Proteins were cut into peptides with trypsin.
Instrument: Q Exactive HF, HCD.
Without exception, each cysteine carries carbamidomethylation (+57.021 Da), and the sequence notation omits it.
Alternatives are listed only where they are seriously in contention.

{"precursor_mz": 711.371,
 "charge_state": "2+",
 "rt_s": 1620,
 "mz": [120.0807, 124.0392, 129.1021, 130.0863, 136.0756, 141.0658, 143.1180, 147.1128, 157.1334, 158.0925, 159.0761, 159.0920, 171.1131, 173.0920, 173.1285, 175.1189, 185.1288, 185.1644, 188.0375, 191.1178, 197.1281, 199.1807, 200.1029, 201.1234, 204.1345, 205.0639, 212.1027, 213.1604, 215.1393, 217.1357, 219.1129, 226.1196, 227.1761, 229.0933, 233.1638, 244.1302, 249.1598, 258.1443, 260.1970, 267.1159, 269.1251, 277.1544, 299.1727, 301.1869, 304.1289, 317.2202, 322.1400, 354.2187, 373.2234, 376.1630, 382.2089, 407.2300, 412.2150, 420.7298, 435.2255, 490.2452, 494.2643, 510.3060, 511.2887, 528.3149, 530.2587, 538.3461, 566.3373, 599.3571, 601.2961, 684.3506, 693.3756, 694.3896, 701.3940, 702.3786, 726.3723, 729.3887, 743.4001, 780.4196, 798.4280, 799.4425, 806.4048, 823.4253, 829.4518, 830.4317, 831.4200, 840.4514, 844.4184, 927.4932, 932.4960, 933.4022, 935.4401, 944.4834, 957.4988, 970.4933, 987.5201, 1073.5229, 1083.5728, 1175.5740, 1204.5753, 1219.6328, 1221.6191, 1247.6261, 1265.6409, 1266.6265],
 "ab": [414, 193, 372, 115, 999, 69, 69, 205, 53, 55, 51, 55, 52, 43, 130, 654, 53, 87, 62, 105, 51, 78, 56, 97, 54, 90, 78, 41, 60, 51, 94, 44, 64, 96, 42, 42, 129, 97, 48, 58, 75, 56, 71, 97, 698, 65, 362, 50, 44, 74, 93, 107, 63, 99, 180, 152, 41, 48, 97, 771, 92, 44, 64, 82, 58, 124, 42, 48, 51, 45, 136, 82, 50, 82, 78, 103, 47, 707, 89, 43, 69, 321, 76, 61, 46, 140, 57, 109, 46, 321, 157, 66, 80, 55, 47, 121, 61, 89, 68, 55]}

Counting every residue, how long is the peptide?
Residue count: 12.

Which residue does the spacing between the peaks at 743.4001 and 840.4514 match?
The gap equals 97.0513 and corresponds to proline (P), which has a residue mass of 97.0528.

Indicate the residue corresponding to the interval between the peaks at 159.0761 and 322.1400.
With a residue mass of 163.0633, tyrosine (Y) matches the gap of 163.0639.

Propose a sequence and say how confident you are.
1. GTYIFPPRPSMR 0.99

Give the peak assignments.
  136.0756 Y immonium
  823.4253 y7-NH3
  304.1289 b3-H2O
  175.1189 y1
  120.0807 F immonium
  322.1400 b3
  840.4514 y7
  970.4933 y8-NH3
  435.2255 b4
  987.5201 y8
  490.2452 y4
  726.3723 y6-NH3
  249.1598 internal YI-CO
  1219.6328 a11
  407.2300 a4
  420.7298 y7++
  1247.6261 b11
  1083.5728 y9-NH3
  376.1630 y3-NH3
  141.0658 b2-H2O
  412.2150 y7-NH3++
  277.1544 internal YI
  158.0925 y1-NH3
  159.0761 b2
  743.4001 y6
  932.4960 b8
  494.2643 y8++
Probable second peptide in the scan: GMAQFEDYSM[+15.9949]IDKAPEER [z=3] - y4 530.2587, y5 601.2961, y6 729.3887, y7 844.4184, y8 957.4988